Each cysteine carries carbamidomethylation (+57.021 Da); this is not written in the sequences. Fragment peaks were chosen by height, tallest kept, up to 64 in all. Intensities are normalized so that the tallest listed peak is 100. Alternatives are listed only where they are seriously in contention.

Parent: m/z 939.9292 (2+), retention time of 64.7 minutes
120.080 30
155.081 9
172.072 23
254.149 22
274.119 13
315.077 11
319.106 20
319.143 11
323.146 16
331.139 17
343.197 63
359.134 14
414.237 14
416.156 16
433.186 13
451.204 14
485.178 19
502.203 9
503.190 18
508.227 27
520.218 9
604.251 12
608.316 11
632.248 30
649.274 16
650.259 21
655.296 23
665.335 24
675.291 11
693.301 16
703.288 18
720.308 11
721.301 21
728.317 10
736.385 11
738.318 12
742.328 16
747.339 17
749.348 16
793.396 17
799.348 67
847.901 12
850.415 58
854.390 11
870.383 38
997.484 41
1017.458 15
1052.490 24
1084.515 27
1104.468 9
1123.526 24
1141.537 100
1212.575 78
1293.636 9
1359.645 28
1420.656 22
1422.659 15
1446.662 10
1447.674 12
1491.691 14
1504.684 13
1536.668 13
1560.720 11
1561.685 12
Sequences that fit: {"GNFGGSFAGSFGGAGGHAPGVA": 0.99}
Mods: none
Molecular formula: C83H115N25O26
Calculated monoisotopic mass: 1877.8445 Da
Matched intensity: 60%
Bond coverage: 14 of 21
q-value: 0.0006
Protein match: Heterogeneous nuclear ribonucleoprotein M (HNRNPM, P52272)
Residues: 628-649
Neutral mass: 1877.844 Da
Order taken from the database: G1-N2, G13-A14, G16-H17, P19-A22
Ions assigned: 1141.537 is y14, 1212.575 is y15, 343.197 is y4, 850.415 is y11, 997.484 is y12, 120.080 is F immonium, 1359.645 is y16, 1084.515 is y13, 665.335 is y8, 1123.526 is y14-18, 172.072 is b2, 254.149 is int(PGV), 721.301 is b8-17, 650.259 is b7-17, 503.190 is b6-17, 793.396 is y10, 323.146 is int(AGGH), 649.274 is b7-18, 416.156 is b5-17, 359.134 is b4-17, 414.237 is y5, 1536.668 is b18, 433.186 is b5, 738.318 is b8, 1447.674 is y17 M+1, 608.316 is y7, 319.143 is b3, 854.390 is y20^2+, 1560.720 is y19, 720.308 is b8-18, 1446.662 is y17, 502.203 is b6-18, 155.081 is int(PG), 520.218 is b6

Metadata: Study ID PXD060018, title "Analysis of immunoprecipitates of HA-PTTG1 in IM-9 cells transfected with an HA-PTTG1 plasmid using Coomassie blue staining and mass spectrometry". The sample was taken from Homo sapiens. The study identifies proteins interacting with PTTG1 in the myeloma cell line IM-9. Experimental condition: strain: IM-9; material: cells; genotype: overexpression of HA-PTTG1; treatment: anti-HA immunoprecipitation (bait HA-PTTG1); extract: anti-HA agarose immunoprecipitate, SDS-PAGE gel bands. Enzymatic digestion was performed using trypsin. Mass spectrometer LTQ Orbitrap, fragmentation HCD.